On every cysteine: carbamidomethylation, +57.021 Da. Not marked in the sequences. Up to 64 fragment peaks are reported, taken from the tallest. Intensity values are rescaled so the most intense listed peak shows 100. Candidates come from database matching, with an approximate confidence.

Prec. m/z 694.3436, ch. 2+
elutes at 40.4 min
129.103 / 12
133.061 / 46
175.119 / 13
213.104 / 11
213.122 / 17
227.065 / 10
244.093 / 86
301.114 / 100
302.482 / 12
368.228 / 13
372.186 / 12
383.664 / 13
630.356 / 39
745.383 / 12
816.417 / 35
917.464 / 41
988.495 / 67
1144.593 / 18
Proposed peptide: DQGVATADSASPLR [high]
Share of listed intensity explained: 66%
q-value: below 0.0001
Interpreted peaks: b3 = 301.114; b2 = 244.093; y9 = 917.464; y6 = 630.356; y8 = 816.417; y12 = 1144.593; y3-NH3 = 368.228; y1 = 175.119; y7 = 745.383; b2-NH3 = 227.065

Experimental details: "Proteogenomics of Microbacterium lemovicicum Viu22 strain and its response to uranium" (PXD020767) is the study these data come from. Organism(s): Microbacterium sp. LEw-1055. Proteins separated by SDS-PAGE, bands sliced and digested with trypsin; peptides analysed by nanoLC-MS/MS on a Q Exactive HF with a 180-min gradient. Enzymatic digestion was performed using trypsin. Instrument: Q Exactive HF.